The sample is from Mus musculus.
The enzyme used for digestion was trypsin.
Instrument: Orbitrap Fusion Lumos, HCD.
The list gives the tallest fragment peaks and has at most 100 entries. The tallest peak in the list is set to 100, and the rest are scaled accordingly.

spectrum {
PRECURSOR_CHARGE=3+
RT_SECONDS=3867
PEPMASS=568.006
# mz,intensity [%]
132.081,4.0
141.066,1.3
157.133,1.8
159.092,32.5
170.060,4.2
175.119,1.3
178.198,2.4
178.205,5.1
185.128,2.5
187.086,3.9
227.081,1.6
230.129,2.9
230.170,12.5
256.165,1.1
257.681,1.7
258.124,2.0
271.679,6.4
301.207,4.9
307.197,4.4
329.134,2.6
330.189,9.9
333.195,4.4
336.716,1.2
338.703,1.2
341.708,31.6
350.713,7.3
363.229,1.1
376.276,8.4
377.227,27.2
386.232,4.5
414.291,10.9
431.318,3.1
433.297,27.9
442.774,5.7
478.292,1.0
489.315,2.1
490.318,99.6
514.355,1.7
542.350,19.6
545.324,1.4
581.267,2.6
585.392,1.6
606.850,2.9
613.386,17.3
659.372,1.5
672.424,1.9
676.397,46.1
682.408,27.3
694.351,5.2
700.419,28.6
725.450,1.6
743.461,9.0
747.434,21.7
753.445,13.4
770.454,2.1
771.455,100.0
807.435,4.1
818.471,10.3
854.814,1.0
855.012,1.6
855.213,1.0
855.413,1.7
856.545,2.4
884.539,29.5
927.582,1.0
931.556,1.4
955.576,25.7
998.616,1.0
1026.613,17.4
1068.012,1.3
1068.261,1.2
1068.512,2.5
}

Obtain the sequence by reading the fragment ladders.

The uncharged mass of the precursor at m/z 568.006 (3+) is 1700.996 Da.

y fragments, read from the C-terminus, starting with one water and one proton (19.018):
y1 376.276: +357.258 = K(+229.16)
y2 433.297: +57.021 = G
y3 490.318: +57.021 = G
y4 676.397: +186.079 = W
y5 747.434: +71.037 = A
y6 818.471: +71.037 = A
y7 931.556: +113.085 = L/I
Going from the last y ion to the whole peptide (MH+): 770.45 = an unresolved gap

Stepping through the b ions from the N-terminus, beginning from a proton (1.007):
b1 301.207: +300.200 = A with the terminal +229.16
b2 414.291: +113.084 = L/I
b3 542.350: +128.059 = Q
b4 613.386: +71.036 = A
b5 700.419: +87.033 = S
b6 771.455: +71.036 = A
b7 884.539: +113.084 = L/I
b8 955.576: +71.037 = A
b9 1026.613: +71.037 = A

Record: peptide [+229.1629]-ALQASALAAWGGK[+229.1629], matched; mass 1700.998 Da, calculated. The masses do not tell L from I, so that choice is not read from the ladders.

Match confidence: almost certain
Peaks accounted for:
157.133 → internal AL-CO
159.092 → imm. W
185.128 → internal AL
230.129 → internal AW-CO
230.170 → intact tag
256.165 → internal ALA
258.124 → internal AW
301.207 → b_1
330.189 → y_4-NH3++
338.703 → y_4++
376.276 → y_1
414.291 → b_2
433.297 → y_2
490.318 → y_3
514.355 → a_3
542.350 → b_3
585.392 → a_4
613.386 → b_4
659.372 → y_4-NH3
672.424 → a_5
676.397 → y_4
682.408 → b_5-H2O
700.419 → b_5
743.461 → a_6
747.434 → y_5
753.445 → b_6-H2O
771.455 → b_6
818.471 → y_6
856.545 → a_7
884.539 → b_7
927.582 → a_8
931.556 → y_7
955.576 → b_8
998.616 → a_9
1026.613 → b_9